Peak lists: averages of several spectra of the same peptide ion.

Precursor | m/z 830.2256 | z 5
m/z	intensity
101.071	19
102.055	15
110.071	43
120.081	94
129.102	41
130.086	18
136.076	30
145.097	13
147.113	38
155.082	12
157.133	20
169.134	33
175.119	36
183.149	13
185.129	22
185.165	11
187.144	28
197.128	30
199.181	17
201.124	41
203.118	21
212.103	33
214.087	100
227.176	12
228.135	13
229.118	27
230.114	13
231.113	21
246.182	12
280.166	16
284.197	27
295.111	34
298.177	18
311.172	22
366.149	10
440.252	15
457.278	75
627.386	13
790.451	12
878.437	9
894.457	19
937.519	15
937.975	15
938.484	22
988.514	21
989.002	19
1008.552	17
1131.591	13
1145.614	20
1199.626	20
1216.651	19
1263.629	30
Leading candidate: FM[Oxidation]AQM[Oxidation]LTHIAGDKPVTILTATSGDTGAAVAHAFYGLPNVK
Reliability: 0.90
Modifications: oxidation on M2 and oxidation on M5
Cleavages seen: 14 of 39
Organism: Escherichia coli
Fragment annotation: 101.071 [Q immonium], 110.071 [H immonium], 120.081 [F immonium], 129.102 [y1-H2O], 130.086 [y1-NH3], 136.076 [Y immonium], 147.113 [y1], 157.133 [internal IA-CO], 169.134 [internal PV-CO], 185.129 [internal IA], 197.128 [internal PV], 199.181 [internal IL-CO], 201.124 [internal VT], 212.103 [internal PN], 227.176 [internal IL], 230.114 [internal TGA], 231.113 [b2-CH4SO], 246.182 [y2], 280.166 [internal PVT-H2O], 295.111 [b2], 298.177 [internal PVT], 311.172 [internal PNV], 366.149 [b3], 440.252 [y4-NH3], 457.278 [y4], 627.386 [y6], 790.451 [y7], 878.437 [b25^3], 894.457 [y18^2], 937.519 [y8], 937.975 [y19^2], 938.484 [y19^2+i], 1008.552 [y9], 1145.614 [y10], 1199.626 [y11-NH3], 1216.651 [y11]

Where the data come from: Biological source: Escherichia coli. Fragmentation mode: HCD.